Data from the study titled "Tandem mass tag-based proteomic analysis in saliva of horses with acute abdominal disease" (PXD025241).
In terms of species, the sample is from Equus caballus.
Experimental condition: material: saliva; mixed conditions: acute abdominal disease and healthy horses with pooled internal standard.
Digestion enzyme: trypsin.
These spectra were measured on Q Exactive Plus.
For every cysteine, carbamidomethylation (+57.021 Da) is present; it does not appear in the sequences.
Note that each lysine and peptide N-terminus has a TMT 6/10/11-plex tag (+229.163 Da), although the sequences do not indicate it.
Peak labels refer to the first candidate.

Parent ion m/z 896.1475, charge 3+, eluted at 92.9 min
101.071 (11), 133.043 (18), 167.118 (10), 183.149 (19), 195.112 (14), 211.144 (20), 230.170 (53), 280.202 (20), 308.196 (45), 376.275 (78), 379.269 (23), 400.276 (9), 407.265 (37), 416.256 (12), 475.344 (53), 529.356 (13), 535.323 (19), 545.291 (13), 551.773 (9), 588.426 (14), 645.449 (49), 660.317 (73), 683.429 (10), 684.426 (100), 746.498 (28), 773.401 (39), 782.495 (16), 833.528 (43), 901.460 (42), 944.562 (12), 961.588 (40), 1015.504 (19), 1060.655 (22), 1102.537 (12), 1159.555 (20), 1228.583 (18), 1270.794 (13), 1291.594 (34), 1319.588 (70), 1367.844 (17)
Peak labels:
y11^2 684.426
y1 376.275
b3 660.317
b9 1319.588
y2 475.344
whole tag 230.170
y4 645.449
PPL internal 308.196
y6 833.528
b5 901.460
y7 961.588
b4 773.401
PPLV internal 407.265
a9 1291.594
y5 746.498
y8 1060.655
PL internal 211.144
b8 1159.555
b6 1015.504
PPLVQ internal 535.323
PL-CO internal 183.149
imm(C(cam)) 133.043
y11 1367.844
PP internal 195.112
y3 588.426
b2 545.291
y10 1270.794
y7-NH3 944.562
b7 1102.537
imm(Q) 101.071
PP-CO internal 167.118
Peptide: WEDIQNSGCPPLVQSTGLVK
Confidence: firm, 99%
Modified residues: only the fixed ones | Chemical formula: C113[13C]8H194N28[15N]2O36S | Explained intensity: 89% | Bond coverage: 17 of 19 | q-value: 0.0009 | Taxon: Equus caballus | Precursor neutral mass: 2685.421 Da | Order taken from the database: W1-E2, P11-L12